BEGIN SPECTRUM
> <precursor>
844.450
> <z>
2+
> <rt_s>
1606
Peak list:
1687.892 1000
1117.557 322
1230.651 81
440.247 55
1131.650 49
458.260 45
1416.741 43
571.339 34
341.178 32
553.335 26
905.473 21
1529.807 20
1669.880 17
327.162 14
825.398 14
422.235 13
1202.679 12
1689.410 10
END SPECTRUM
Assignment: SAISVIPDEYVRPNK
Estimated confidence: 90%
Elemental formula: C75H122N20O24
Monoisotopic mass: 1686.8941 Da
Matched intensity: 93%
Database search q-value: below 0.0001
Source protein: RRM domain-containing protein (PDIGIT_LOCUS5572, A0A9W4UCN5)
Order taken from the database: S1-A2, S4-V5, P7-D8, E9-K15
Annotated peaks: 1687.89 (parent), 1117.56 (y9), 1230.65 (y10), 440.25 (b5-H2O), 458.26 (b5), 1416.74 (y12), 571.34 (b6), 341.18 (b4-H2O), 553.34 (b6-H2O), 905.47 (y7), 1529.81 (y13)

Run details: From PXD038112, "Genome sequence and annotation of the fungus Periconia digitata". Sample from Periconia digitata. The sample: strain: Y3 (CNCM I-4278); material: mycelium. Digestion was done with trypsin. Instrument used: timsTOF Pro.